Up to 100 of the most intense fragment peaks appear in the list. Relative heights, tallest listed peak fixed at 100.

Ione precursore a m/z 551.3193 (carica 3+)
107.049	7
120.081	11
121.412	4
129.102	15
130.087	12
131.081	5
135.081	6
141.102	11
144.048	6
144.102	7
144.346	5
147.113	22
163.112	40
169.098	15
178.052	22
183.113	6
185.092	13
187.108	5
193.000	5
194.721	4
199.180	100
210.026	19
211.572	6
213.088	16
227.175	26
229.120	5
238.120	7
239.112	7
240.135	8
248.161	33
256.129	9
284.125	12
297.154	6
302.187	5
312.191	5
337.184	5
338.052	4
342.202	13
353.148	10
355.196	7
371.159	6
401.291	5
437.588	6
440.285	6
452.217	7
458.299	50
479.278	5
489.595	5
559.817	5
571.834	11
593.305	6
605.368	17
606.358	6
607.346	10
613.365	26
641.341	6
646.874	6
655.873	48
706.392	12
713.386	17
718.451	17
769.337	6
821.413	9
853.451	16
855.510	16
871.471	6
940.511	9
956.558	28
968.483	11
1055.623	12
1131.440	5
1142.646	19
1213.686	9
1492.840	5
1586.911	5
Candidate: LLDPASVTHLFPLTK
Confidence: 0.99
Next best: nothing close
Molecular formula: C78H126N18O21
Calculated mass: 1650.9345 Da
Error: +1.0 ppm
Share of listed intensity explained: 66%
Bonds covered: 12 of 14
Observed mass: 1650.936 Da
Order taken from the database: P12-L13
Peaks accounted for: 120.081 = imm. F; 129.102 = y1-H2O; 130.087 = y1-NH3; 141.102 = int PA-CO; 147.113 = y1; 169.098 = int PA; 185.092 = int DP-CO; 187.108 = int SV; 199.180 = a2; 213.088 = int DP; 227.175 = b2; 229.120 = int LD; 238.120 = int PAS-H2O; 239.112 = int TH; 248.161 = y2; 256.129 = int PAS; 284.125 = int DPA; 312.191 = int PLT; 342.202 = b3; 355.196 = int PASV; 371.159 = int DPAS; 437.588 = y12+++; 440.285 = y4-H2O; 458.299 = y4; 571.834 = y10++; 593.305 = int PASVTH; 605.368 = y5; 607.346 = y11++; 646.874 = y12-H2O++; 655.873 = y12++; 713.386 = y13++; 718.451 = y6; 855.510 = y7; 956.558 = y8; 1055.623 = y9; 1142.646 = y10; 1213.686 = y11

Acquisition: For digestion, trypsin was used. Spectra were acquired by HCD fragmentation; the instrument was Q Exactive.